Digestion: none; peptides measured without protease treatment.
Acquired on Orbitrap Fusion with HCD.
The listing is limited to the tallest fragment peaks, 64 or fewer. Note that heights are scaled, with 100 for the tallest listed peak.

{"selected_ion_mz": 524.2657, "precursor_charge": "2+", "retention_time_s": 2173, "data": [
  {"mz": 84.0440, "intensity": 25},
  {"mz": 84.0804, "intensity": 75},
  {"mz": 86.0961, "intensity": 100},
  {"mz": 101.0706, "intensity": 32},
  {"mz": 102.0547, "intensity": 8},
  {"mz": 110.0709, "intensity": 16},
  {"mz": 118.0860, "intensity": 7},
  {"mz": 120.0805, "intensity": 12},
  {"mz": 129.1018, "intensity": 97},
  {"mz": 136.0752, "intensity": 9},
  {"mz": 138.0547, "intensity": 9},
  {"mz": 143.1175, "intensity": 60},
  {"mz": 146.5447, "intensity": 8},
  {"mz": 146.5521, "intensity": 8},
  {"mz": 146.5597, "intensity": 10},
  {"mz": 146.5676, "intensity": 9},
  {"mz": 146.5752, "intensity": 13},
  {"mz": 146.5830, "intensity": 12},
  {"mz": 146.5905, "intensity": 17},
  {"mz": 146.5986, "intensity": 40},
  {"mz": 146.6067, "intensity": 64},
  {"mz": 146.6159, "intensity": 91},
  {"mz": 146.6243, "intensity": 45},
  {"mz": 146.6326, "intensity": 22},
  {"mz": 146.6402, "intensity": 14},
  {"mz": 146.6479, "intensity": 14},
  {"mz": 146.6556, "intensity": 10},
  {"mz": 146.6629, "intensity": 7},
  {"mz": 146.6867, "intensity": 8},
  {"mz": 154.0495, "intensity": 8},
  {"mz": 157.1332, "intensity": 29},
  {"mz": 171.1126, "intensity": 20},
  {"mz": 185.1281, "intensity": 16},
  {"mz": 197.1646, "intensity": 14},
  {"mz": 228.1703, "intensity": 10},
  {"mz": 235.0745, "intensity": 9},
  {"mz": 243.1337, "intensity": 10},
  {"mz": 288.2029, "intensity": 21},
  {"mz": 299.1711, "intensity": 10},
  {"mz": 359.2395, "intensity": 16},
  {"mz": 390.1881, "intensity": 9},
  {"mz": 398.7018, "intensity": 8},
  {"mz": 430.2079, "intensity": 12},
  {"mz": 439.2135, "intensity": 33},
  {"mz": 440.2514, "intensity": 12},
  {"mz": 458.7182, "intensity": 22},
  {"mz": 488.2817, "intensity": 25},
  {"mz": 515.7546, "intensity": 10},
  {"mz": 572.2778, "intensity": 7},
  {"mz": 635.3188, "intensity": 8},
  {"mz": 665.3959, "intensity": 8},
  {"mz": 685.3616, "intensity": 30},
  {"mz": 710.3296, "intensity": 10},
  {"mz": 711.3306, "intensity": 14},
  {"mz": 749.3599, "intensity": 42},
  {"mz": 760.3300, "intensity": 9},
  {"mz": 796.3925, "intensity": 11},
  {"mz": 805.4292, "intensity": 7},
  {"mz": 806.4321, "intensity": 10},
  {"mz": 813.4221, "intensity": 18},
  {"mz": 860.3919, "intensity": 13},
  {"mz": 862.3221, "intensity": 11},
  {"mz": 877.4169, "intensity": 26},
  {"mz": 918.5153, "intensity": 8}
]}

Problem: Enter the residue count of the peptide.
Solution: Residue count: 9.

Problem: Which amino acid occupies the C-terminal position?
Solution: Leucine or isoleucine, symbol L/I.

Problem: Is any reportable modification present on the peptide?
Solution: Yes, report oxidation on M5.

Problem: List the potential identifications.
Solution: GLQNM(ox)EARL
Conf.: 99%

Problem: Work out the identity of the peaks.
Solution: {"84.04": "E-18 immonium", "86.10": "L/I immonium", "101.07": "Q immonium", "102.05": "E immonium", "143.12": "a2", "171.11": "b2", "288.20": "y2", "299.17": "b3", "359.24": "y3", "430.21": "y7-18^2+", "439.21": "y7^2+", "458.72": "b8^2+", "488.28": "y4", "515.75": "precursor-17^2+", "635.32": "y5", "685.36": "y6-64", "749.36": "y6", "760.33": "b7", "813.42": "y7-64", "860.39": "y7-17", "877.42": "y7"}

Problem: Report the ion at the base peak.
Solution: The ion L/I immonium gives the peak at m/z 86.0961; it corresponds to the immonium ion of leucine or isoleucine.

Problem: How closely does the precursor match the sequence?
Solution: Expected m/z 524.2662; deviation -1.0 ppm.

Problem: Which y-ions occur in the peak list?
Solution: y2, y3, y4, y5, y6 and y7.